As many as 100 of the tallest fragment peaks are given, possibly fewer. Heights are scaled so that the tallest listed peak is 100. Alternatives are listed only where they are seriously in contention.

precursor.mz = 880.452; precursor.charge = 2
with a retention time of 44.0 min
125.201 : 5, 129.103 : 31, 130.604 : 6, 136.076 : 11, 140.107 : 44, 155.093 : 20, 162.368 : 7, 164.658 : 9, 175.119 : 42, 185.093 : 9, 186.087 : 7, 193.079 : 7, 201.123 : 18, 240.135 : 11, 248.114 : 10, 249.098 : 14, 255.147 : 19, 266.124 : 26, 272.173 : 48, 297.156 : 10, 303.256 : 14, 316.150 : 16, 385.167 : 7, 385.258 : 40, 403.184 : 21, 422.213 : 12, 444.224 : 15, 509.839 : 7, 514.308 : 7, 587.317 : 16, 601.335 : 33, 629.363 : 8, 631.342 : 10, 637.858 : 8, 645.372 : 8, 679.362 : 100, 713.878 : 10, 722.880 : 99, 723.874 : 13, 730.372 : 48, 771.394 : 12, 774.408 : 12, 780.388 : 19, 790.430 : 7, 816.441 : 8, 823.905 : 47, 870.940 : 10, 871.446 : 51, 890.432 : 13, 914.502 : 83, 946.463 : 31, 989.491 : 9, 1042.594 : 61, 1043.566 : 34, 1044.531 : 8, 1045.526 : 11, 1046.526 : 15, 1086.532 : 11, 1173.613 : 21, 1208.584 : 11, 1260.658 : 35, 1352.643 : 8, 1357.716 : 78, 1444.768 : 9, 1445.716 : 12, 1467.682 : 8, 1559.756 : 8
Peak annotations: 175.119 y1; 272.173 y2; 385.258 y3; 514.308 y4; 601.335 y5; 730.372 y6; 914.502 y7; 1042.594 y8; 1173.613 y9; 587.317 y9^2+; 1260.658 y10; 1357.716 y11; 679.362 y11^2+; 1444.768 y12; 722.880 y12^2+; 1559.756 y13; 780.388 y13^2+; 823.905 y14^2+; 201.123 b2; 316.150 b3; 403.184 b4; 255.147 y2-17; 713.878 y12-18^2+; 771.394 y13-18^2+; 385.167 b4-18; 871.446 precursor-18^2+; 185.093 int(SP)
Ranked matches:
1. LSDSPSMKK(+56.03)ESELPR (0.90)
Modifications: propionylation on K9
Molecular formula: C74H126N20O27S
Calculated mass: 1758.8822 Da
Bonds covered: 14 of 14
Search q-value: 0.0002
Source protein: Polymerase delta-interacting protein 3 (POLDIP3, Q9BY77)
Protein positions: 365-379
Protein's organism: Homo sapiens
Neutral mass: 1758.889 Da

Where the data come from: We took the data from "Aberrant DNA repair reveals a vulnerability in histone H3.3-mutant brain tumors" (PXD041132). organism=Homo sapiens. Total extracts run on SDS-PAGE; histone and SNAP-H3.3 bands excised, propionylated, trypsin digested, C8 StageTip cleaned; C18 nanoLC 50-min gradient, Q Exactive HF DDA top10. Recorded for this sample: strain: U2OS; material: cells (histone gel bands from total extract). Proteins were proteolysed with trypsin. Mass spectrometer: Q Exactive HF. Fragmentation method: HCD.